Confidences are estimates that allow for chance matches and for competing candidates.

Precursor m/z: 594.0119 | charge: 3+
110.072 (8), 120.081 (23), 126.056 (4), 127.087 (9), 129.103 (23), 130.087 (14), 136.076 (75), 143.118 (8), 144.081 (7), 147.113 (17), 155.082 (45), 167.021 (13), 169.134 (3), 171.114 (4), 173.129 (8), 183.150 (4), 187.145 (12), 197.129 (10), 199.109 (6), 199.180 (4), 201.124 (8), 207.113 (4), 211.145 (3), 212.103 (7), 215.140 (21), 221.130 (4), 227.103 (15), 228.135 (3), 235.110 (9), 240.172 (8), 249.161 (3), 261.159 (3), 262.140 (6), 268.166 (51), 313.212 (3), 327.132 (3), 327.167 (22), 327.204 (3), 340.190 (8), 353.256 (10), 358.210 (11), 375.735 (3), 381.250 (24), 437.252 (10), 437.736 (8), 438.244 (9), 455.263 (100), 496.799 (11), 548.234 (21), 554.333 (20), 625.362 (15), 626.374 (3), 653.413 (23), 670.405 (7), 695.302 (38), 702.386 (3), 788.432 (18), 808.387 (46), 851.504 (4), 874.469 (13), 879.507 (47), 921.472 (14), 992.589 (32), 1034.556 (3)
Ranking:
1. NGIRLVPELYAVPPNK	99%
Formula: C82H134N22O22
Theoretical neutral mass: 1779.0043 Da
Measured neutral mass: 1779.014 Da
Interpreted peaks:
ion	m/z
y1	147.113
y2	261.159
y3	358.210
y4	455.263
y4++	228.135
y6	625.362
y7	788.432
b4++	221.130
b6	653.413
b7++	375.735
b8	879.507
b9	992.589
b9++	496.799
y1-H2O	129.103
y1-NH3	130.087
y4-H2O	437.252
internal GI-CO	143.118
internal VP-CO	169.134
internal GI	171.114
internal VP	197.129
internal PE-CO	199.109
internal YA-CO	207.113
internal PN	212.103
internal PE	227.103
internal YA	235.110
internal AVP	268.166
imm Y	136.076

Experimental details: Derived from Homo sapiens. Protease used: trypsin. Ions fragmented via HCD.